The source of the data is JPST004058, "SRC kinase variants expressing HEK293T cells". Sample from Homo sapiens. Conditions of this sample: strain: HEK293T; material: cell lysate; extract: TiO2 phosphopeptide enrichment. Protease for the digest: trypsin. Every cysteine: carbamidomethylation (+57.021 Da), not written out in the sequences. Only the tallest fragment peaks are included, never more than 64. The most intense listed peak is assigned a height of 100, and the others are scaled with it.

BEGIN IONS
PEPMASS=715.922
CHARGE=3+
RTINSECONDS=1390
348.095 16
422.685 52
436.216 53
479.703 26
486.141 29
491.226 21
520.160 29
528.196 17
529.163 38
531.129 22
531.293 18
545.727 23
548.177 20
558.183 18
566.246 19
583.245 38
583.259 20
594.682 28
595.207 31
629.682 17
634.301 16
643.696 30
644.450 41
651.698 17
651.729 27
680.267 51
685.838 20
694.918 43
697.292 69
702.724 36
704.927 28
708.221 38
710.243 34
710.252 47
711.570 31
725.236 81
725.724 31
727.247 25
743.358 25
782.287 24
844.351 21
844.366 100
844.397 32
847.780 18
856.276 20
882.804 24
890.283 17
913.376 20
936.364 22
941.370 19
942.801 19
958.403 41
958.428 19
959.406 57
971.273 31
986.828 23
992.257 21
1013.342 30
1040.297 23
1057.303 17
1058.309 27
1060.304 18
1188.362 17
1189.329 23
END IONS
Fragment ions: 436.216 = y4, 583.245 = y5, 697.292 = y6, 844.366 = y7, 422.685 = y7^2+, 958.403 = y8, 479.703 = y8^2+, 710.252 = y11^2+, 727.247 = b8, 1057.303 = b10, 529.163 = b10^2+, 1188.362 = b11, 594.682 = b11^2+, 651.698 = b12^2+, 725.236 = b13^2+, 942.801 = b17^2+, 680.267 = y6-NH3, 941.370 = y8-NH3, 520.160 = b10-H2O^2+, 890.283 = b16-H2O^2+, 710.243 = precursor-NH3^3+
Likeliest peptide: GGHMDDGGY[Phospho]SMNFNM[Oxidation]SSSR
Conf.: 0.90
Alternatives: n/a
Modified residues: phosphorylation on Y9 and oxidation on M15 | Calculated mass: 2144.7387 Da | Order not fixed by the main ion series: G1-G8, Y9-S10, S18-R19